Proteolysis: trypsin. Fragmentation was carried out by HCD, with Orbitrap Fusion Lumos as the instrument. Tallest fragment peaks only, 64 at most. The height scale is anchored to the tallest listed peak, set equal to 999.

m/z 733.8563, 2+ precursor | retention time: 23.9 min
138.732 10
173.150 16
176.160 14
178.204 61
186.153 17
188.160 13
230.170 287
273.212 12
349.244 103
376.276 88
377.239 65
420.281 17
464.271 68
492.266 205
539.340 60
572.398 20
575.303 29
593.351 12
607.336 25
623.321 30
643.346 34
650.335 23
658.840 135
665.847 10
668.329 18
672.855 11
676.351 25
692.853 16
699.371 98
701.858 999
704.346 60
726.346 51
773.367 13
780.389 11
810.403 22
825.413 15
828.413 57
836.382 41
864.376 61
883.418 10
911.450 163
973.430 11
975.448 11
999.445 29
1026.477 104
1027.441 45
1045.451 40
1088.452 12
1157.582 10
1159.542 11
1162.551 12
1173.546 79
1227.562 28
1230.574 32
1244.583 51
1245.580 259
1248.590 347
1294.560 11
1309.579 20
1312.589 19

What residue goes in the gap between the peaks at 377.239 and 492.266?
The spacing comes out at 115.027. That corresponds to aspartate (D), residue mass 115.027.

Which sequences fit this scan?
(+229.16)-FDM(+15.99)EC(+57.02)YK(+229.16)
P(correct): 99%
Other contenders: none

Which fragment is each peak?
{"tag ion": 230.170, "a1": 349.244, "y1": 376.276, "b1": 377.239, "a2": 464.271, "b2": 492.266, "y2": 539.340, "b3-CH4SO": 575.303, "y3": 699.371, "precursor-CH4SO++": 701.858, "b4-CH4SO": 704.346, "y4-H2O": 810.403, "y4": 828.413, "b5-CH4SO": 864.376, "y5-CH4SO": 911.450, "y5": 975.448, "y6-CH4SO": 1026.477, "b6-CH4SO": 1027.441}

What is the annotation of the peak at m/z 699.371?
m/z 699.371 represents y3, namely the last 3 residues (CYK), charge 1+.

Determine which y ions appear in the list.
y1, y2, y3, y4 and y5.